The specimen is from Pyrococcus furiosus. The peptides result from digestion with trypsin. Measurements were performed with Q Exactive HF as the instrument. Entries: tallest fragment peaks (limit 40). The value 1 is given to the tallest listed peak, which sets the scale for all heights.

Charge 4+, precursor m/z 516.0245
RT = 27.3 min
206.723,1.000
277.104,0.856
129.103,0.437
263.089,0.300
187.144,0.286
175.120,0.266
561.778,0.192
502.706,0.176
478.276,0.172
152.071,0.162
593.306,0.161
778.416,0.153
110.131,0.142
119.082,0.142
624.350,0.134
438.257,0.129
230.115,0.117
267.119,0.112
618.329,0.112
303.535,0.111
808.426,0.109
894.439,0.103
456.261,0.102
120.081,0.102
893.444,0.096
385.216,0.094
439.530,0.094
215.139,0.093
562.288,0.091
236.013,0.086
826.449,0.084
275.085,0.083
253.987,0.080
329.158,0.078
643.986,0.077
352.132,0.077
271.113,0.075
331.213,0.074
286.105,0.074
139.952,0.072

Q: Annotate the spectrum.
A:
175.12,y1 +R
331.21,y3 +GV
478.28,y4 +F
593.31,y5 +D
778.42,y7 +GK
893.44,y8 +D
561.78,y10^2+ +TQ
618.33,y11^2+ +I
385.22,b3 +IDR
456.26,b4 +A
624.35,b6 +PA
826.45,b8 +TT
894.44,b17^2+
808.43,b8-18
120.08,Imm-F

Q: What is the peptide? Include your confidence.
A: IDRAPATTITQDGKDFGVR (very high)

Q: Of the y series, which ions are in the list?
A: y1, y3, y4, y5, y7, y8, y10 and y11.

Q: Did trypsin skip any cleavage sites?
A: 2 skipped, after R3 and K14.